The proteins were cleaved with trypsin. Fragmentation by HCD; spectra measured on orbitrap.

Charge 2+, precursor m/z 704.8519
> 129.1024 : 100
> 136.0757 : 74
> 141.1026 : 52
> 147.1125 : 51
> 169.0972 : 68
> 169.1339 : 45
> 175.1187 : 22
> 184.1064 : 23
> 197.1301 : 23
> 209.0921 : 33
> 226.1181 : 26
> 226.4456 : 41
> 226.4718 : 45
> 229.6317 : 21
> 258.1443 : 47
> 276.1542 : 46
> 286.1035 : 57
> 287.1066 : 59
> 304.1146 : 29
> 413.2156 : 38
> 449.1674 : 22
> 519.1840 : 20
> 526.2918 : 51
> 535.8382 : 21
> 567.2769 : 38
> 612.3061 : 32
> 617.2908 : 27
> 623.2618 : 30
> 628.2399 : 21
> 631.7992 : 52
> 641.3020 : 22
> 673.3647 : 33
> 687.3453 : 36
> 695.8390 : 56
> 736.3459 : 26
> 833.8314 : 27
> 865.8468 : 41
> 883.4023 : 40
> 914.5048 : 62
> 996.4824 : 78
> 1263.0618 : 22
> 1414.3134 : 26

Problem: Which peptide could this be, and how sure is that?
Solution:
* ANGDHGAIFLHEK, probability 0.99

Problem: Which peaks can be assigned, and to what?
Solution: 129.1024 [y1-H2O] | 996.4824 [b10] | 914.5048 [y8] | 695.8390 [prec-H2O++] | 631.7992 [b12++] | 526.2918 [y4] | 147.1125 [y1] | 258.1443 [y2-H2O] | 276.1542 [y2] | 883.4023 [b9] | 413.2156 [y3] | 567.2769 [b11++] | 673.3647 [y5] | 612.3061 [y11++] | 623.2618 [b7] | 736.3459 [b8]